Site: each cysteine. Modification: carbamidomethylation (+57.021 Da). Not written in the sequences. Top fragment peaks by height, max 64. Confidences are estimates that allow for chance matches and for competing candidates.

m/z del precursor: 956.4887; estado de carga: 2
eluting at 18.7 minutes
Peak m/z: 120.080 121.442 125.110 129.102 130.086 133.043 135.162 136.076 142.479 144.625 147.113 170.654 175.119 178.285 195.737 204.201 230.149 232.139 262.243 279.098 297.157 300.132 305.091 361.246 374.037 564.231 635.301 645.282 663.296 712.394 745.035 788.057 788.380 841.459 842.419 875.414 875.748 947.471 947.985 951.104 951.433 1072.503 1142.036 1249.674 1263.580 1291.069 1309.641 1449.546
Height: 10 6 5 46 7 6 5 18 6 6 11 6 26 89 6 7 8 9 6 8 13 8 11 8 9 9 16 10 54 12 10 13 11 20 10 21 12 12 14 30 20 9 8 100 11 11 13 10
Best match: KCGSMVPAQLQSTYTLK
ID confidence: 90%
Other contenders: none close
Mods: only the fixed ones
Molecular formula: C82H138N22O26S2
Mass error: +1.8 ppm
Cleavages seen: 5 of 16
Observed mass: 1910.963 Da
Order not fixed by the main ion series: K1-M5, P7-Q11, S12-Y14, T15-L16
Ions assigned:
mz,ion
129.102,y1-H2O
130.086,y1-NH3
133.043,imm C(cam)
136.076,imm Y
147.113,y1
297.157,int(PAQ)
305.091,int(CGS)
361.246,y3
564.231,b5
635.301,b12-H2O^2+
645.282,b6-H2O
663.296,b6
712.394,y6
947.471,prec-H2O^2+
947.985,prec-NH3^2+
1249.674,y11

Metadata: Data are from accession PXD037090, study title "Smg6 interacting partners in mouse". The specimen is from Mus musculus. Sample conditions: material: chromatoid body from testis; genotype: control (Smg6 floxed, Ngn3-Cre negative); extract: DDX4 immunoprecipitation (chromatoid body isolation). The proteins underwent trypsin digestion. Spectra were recorded on LTQ Orbitrap Elite using HCD fragmentation.